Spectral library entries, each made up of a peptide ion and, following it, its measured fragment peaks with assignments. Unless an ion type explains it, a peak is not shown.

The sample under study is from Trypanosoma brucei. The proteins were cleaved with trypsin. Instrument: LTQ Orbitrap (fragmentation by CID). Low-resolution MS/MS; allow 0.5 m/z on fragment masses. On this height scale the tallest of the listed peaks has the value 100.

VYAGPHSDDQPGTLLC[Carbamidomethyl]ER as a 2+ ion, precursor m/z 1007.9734
464.21	9	y3
577.33	10	y4
607.49	6	b6-H2O
625.33	15	b6
694.39	4	b7-H2O
712.42	7	b7
755.34	7	y13-H2O(2+)
764.34	10	y13(2+)
813.00	26	y14(2+)
827.36	25	b8
828.55	4	b8+i
832.57	15	y15-H2O(2+)
841.59	35	y15(2+)
848.53	10	y7
867.90	8	y16-H2O(2+)
877.09	59	y16(2+)
924.45	15	b9-H2O
942.46	89	b9
943.48	13	b9+i
945.48	100	y8
946.56	21	y8+i
958.58	10	y17(2+)
999.12	5	p-H2O(2+)
1056.47	46	y9-NH3
1057.55	12	y9-NH3+i
1070.39	45	b10
1071.26	15	b10+i
1073.58	89	y9
1074.64	27	y9+i
1188.53	32	y10
1189.64	8	y10+i
1303.62	16	y11
1304.57	10	y11+i
1307.61	4	b13-H2O
1373.71	5	y12-NH3
1390.55	34	y12
1391.53	13	y12+i
1420.59	5	b14-H2O
1438.66	10	b14
1527.76	10	y13
1551.69	10	b15
1681.75	5	y15
1840.86	6	b17
Estimated confidence: 0.99

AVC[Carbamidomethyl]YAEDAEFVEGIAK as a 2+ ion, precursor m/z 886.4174
388.28	41	y4
499.23	16	y5-H2O
517.30	51	y5
616.45	16	y6
694.23	34	b6
763.46	94	y7
801.42	100	y14(2+)
809.40	20	b7
991.34	17	b9-H2O
1009.41	68	b9
1078.56	45	y10
1207.55	38	y11
1208.51	18	y11+i
1255.44	50	b11
1256.38	20	b11+i
1278.45	45	y12
1279.47	30	y12+i
1384.64	54	b12
1385.65	46	b12+i
1441.63	17	y13
1625.65	13	b15
Estimated confidence: 0.99